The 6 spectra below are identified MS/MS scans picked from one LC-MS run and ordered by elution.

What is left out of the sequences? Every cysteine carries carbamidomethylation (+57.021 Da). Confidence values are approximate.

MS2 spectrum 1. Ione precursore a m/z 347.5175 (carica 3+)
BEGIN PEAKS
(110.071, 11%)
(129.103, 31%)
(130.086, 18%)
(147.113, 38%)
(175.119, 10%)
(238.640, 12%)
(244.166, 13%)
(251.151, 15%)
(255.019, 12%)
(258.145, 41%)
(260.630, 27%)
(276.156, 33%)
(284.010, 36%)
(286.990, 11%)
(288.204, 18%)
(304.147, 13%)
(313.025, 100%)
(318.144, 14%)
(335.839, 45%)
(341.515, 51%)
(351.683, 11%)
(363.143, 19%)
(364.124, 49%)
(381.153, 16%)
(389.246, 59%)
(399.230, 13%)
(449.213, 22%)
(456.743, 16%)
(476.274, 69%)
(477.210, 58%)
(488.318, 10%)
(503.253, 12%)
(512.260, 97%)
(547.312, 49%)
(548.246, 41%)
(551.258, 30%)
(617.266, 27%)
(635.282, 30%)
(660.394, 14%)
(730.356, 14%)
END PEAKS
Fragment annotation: {"y1 +K": 147.11, "y2 +E": 276.16, "y4 +SL": 476.27, "y4 2+": 238.64, "y5 +A": 547.31, "y6 +L": 660.39, "y7 2+ +H": 399.23, "y8 2+ +N[Deamidated]": 456.74, "b3 +QN[Deamidated]H": 381.15, "y1-H2O": 129.10, "y1-NH3": 130.09, "y2-H2O": 258.15, "b3-H2O": 363.14, "b3-NH3": 364.12, "b4-NH3": 477.21, "b5-NH3": 548.25, "b6-NH3": 635.28, "b6-NH3 2+": 318.14, "p-H2O 3+": 341.52, "int(HL)": 251.15, "imm H": 110.07}
Potential peptides:
- QN[Deamidated]HLASLEK	99%
Modified residues: deamidation on N2 | Precursor error: +0.8 ppm | Bond coverage: 7 of 8

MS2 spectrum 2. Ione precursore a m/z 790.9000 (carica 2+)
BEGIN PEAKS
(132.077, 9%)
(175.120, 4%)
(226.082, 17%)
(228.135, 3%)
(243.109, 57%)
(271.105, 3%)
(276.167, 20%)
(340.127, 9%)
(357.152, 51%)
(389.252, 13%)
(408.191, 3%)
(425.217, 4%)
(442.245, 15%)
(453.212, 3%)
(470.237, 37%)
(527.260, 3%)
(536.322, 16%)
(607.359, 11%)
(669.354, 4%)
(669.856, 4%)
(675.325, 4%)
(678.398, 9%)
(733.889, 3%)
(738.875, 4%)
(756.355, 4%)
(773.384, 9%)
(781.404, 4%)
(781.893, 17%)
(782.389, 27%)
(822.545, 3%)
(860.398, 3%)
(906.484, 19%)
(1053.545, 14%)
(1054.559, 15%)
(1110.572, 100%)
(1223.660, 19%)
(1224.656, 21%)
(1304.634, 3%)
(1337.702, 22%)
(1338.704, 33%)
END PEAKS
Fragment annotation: {"y1 +R": 175.12, "y2 +T": 276.17, "y3 +I": 389.25, "y4 +F": 536.32, "y5 +A": 607.36, "y6 +A": 678.40, "y8 +NN": 906.48, "y9 +F": 1053.55, "y10 +G": 1110.57, "y11 +I": 1223.66, "y12 +N": 1337.70, "y12 2+": 669.35, "b2 +NQ": 243.11, "b3 +N": 357.15, "b4 +I": 470.24, "b5 +G": 527.26, "b12": 1304.63, "b2-NH3": 226.08, "b3-NH3": 340.13, "b4-NH3": 453.21, "a4": 442.25, "p-H2O 2+": 781.40, "p-NH3 2+": 781.89, "int(NI)": 228.14, "y12 2+ 13C": 669.86, "p-NH3 2+ 13C": 782.39, "y11 13C": 1224.66, "y12 13C": 1338.70}
Potential peptides:
- NQNIGFNNAAFITR with an M+1 precursor	90%
Modified residues: none | Bond coverage: 11 of 13

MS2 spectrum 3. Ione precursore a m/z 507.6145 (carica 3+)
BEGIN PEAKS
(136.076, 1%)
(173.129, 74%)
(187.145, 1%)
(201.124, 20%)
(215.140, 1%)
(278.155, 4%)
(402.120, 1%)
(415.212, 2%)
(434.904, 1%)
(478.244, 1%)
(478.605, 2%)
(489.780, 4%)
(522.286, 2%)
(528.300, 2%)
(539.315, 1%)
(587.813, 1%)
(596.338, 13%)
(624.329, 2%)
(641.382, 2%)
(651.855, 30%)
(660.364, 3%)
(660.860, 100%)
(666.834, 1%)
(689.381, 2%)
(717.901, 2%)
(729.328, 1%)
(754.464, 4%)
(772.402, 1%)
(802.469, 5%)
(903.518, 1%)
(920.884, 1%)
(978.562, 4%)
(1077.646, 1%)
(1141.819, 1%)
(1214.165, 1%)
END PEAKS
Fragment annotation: {"y2 +MK": 278.16, "y3 +H": 415.21, "y4 +L": 528.30, "y5 +I": 641.38, "y6 +L": 754.46, "y8 +SH": 978.56, "y8 2+": 489.78, "y9 2+ +V": 539.32, "y10 2+ +N": 596.34, "y11 2+ +Q[Deamidated]": 660.86, "y12 3+ +I": 478.61, "b2 +SI": 201.12, "y10-NH3 2+": 587.81, "y11-H2O 2+": 651.86, "a2": 173.13}
Potential peptides:
- SIQ[Deamidated]NVSHLILHMK	95%
Modified residues: deamidation on Q3 | Precursor error: +2.4 ppm | Bond coverage: 10 of 12

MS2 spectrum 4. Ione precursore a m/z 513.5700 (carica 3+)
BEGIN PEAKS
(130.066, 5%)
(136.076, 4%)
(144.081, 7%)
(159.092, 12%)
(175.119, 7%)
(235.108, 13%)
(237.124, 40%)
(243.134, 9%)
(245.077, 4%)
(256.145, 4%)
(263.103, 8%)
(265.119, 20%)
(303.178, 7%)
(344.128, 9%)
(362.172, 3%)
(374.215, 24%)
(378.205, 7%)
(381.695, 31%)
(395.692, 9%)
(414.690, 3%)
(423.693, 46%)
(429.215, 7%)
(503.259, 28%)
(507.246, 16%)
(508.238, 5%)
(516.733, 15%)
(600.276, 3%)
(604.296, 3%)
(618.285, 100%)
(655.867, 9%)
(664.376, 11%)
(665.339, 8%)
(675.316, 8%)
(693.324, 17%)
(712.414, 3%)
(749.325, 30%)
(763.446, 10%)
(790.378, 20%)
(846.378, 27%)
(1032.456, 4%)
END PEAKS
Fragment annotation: {"y1 +R": 175.12, "y2 +Q": 303.18, "y3 +A": 374.22, "y4 +E": 503.26, "y5 +D": 618.29, "y6 +M": 749.33, "y7 +P": 846.38, "y7 2+": 423.69, "y8 +W": 1032.46, "y8 2+": 516.73, "b2 +TY": 265.12, "b3 +L": 378.21, "b4 +E": 507.25, "b5 +W": 693.32, "b6 +P": 790.38, "y5-H2O": 600.28, "y7-H2O 2+": 414.69, "b5-H2O": 675.32, "a2": 237.12, "int(LE)": 243.13, "int(DE)": 245.08, "int(PMD)": 344.13, "int(LEW)": 429.22, "imm Y": 136.08, "imm W": 159.09}
Potential peptides:
- TYLEWPMDEAQR	99%
Modified residues: none | Precursor error: +0.7 ppm | Bond coverage: 10 of 11

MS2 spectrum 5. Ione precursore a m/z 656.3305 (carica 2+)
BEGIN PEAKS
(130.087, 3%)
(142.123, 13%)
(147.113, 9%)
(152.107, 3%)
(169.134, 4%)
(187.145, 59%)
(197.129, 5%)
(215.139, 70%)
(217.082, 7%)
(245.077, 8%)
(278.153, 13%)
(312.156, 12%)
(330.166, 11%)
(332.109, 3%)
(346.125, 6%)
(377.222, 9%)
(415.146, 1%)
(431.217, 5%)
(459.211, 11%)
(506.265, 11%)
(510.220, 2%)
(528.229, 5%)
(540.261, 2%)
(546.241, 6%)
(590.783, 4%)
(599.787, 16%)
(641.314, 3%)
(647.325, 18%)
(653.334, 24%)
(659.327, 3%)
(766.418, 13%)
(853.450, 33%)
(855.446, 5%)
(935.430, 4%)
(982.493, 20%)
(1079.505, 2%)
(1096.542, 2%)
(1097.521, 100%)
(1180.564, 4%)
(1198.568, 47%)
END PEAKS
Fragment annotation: {"y1 +K": 147.11, "y2 +M": 278.15, "y3 +V": 377.22, "y4 +Q[Deamidated]": 506.27, "y5 +F": 653.33, "y6 +L": 766.42, "y7 +S": 853.45, "y8 +E": 982.49, "y9 +D": 1097.52, "y10 +T": 1198.57, "y10 2+": 599.79, "b2 +IT": 215.14, "b3 +D": 330.17, "b4 +E": 459.21, "b5 +S": 546.24, "b6 +L": 659.33, "b8 +FQ[Deamidated]": 935.43, "y1-NH3": 130.09, "y9-H2O": 1079.51, "y9-H2O 2+": 540.26, "y10-H2O": 1180.56, "y10-H2O 2+": 590.78, "b2-H2O": 197.13, "b3-H2O": 312.16, "b5-H2O": 528.23, "b6-H2O": 641.31, "a2": 187.15, "a4": 431.22, "p-H2O 2+": 647.33, "int(TD)": 217.08, "int(DE)": 245.08, "int(DES)": 332.11, "int(TDE)": 346.13}
Potential peptides:
- ITDESLFQ[Deamidated]VMK	99%
Modified residues: deamidation on Q8 | Precursor error: +2.8 ppm | Bond coverage: 10 of 10

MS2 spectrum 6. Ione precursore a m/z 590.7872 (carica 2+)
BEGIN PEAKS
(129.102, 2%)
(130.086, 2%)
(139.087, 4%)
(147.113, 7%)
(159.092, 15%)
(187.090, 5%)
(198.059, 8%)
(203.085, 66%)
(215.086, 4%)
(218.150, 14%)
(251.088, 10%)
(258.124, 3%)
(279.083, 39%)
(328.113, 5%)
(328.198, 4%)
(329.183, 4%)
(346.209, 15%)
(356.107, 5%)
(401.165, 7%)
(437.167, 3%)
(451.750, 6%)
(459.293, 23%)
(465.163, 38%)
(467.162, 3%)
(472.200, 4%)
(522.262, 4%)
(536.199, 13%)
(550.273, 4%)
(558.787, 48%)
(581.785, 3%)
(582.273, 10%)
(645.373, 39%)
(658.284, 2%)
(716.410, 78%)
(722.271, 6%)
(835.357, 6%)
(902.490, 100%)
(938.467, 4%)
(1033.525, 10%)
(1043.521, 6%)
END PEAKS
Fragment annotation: {"y1 +K": 147.11, "y2 +A": 218.15, "y3 +Q": 346.21, "y4 +L": 459.29, "y5 +W": 645.37, "y6 +A": 716.41, "y7 +W": 902.49, "y7 2+": 451.75, "y8 +M": 1033.53, "b2 +M[Oxidation]M": 279.08, "b3 +W": 465.16, "b4 +A": 536.20, "b6 +WL": 835.36, "y1-H2O": 129.10, "y1-NH3": 130.09, "y3-H2O": 328.20, "y3-NH3": 329.18, "b2-CH4SO": 215.09, "b3-CH4SO": 401.17, "b4-CH4SO": 472.20, "b5-CH4SO": 658.28, "a2": 251.09, "a3": 437.17, "p-CH4SO 2+": 558.79, "p-H2O 2+": 581.79, "p-NH3 2+": 582.27, "int(WA)": 258.12, "imm W": 159.09}
Potential peptides:
- M[Oxidation]MWAWLQAK	95%
Modified residues: oxidation on M1 | Precursor error: +2.5 ppm | Bond coverage: 8 of 8

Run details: Organism(s): Homo sapiens. Digestion enzyme: trypsin. Dissociation method: HCD.